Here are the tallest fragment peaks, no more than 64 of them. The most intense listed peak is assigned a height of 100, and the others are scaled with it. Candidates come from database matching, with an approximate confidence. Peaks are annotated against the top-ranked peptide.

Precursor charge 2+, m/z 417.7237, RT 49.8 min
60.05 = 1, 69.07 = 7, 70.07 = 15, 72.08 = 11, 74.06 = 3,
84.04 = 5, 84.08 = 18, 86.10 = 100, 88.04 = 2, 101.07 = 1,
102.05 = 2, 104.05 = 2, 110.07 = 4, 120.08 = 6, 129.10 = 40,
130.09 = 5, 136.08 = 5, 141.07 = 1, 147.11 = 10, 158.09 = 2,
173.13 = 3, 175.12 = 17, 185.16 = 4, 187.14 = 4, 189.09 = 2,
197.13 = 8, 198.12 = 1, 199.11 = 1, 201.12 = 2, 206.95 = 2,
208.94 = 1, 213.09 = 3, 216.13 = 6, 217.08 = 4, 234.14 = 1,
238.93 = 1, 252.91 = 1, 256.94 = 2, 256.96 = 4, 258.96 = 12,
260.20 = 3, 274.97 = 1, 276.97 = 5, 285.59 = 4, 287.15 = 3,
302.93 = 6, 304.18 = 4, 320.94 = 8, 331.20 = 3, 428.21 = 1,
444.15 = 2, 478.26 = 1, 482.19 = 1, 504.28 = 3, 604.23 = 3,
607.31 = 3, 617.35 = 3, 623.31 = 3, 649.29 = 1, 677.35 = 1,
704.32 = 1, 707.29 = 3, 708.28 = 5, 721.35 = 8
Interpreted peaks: [(147.11, "y1+ +K"), (260.20, "y2+ +I"), (478.26, "y4+ +SM"), (607.31, "y5+ +E"), (721.35, "y6+ +N"), (129.10, "y1-H2O+"), (130.09, "y1-NH3+"), (704.32, "y6-NH3+"), (60.05, "imm S"), (84.04, "imm E-H2O"), (84.08, "imm K-NH3"), (86.10, "imm L/I"), (102.05, "imm E"), (104.05, "imm M")]
Putative IDs:
1) INESMIK 98%
Molecular formula: C35H63N9O12S | Backbone bonds with an ion: 5 of 6 | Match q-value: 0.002 | Source protein: Trehalose synthase complex regulatory subunit TSL1 (TSL1, P38427) | Neutral mass: 833.433 Da

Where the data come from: The sample comes from Saccharomyces cerevisiae. The sample: material: whole cell lysate, affinity pulldown eluate; medium: YPD; time: mid-exponential phase. Protease: trypsin. The spectra were recorded on Q Exactive.